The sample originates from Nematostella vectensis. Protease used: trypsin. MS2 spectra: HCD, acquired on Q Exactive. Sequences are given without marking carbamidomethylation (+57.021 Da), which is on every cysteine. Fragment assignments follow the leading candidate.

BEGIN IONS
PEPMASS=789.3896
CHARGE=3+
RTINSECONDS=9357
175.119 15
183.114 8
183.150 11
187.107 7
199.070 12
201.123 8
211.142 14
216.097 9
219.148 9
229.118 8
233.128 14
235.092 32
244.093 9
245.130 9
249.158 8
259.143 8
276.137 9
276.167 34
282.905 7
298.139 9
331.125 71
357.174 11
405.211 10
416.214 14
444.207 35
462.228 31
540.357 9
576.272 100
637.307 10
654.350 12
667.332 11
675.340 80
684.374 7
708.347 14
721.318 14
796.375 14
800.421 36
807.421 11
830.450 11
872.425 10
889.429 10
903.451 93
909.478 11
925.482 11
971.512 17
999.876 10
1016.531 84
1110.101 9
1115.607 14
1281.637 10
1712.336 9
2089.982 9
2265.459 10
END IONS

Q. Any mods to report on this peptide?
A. No, there is none to report.

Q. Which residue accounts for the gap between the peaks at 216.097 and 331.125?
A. They sit 115.028 apart, and that matches aspartate (D) (residue mass 115.027).

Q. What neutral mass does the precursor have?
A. Applying (m/z − 1.00728) × 3 yields 2365.147 Da.

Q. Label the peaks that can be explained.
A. [(175.119, "y1"), (183.114, "internal IS-H2O"), (183.150, "internal LP-CO"), (187.107, "internal SV"), (199.070, "b2-NH3"), (201.123, "internal IS"), (211.142, "internal LP"), (216.097, "b2"), (229.118, "internal DL"), (259.143, "y2-NH3"), (276.167, "y2"), (331.125, "b3"), (405.211, "y3"), (416.214, "a4"), (444.207, "b4"), (462.228, "y4"), (576.272, "y5"), (654.350, "b6"), (675.340, "y6"), (721.318, "internal PISMYE"), (872.425, "b8"), (903.451, "y8"), (1016.531, "y9"), (1115.607, "y10")]

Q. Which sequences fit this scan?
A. TNDLPISMYESVIDLVNGETR
Conf.: 99%

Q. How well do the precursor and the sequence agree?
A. The error is -0.1 ppm relative to the theoretical m/z of 789.3897.

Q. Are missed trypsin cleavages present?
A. No missed cleavages.

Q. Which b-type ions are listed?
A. b2, b3, b4, b6 and b8.

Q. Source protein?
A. COP9 signalosome complex subunit 6 (NEMVEDRAFT_v1g122914, A7SLN0), residues 148 to 168.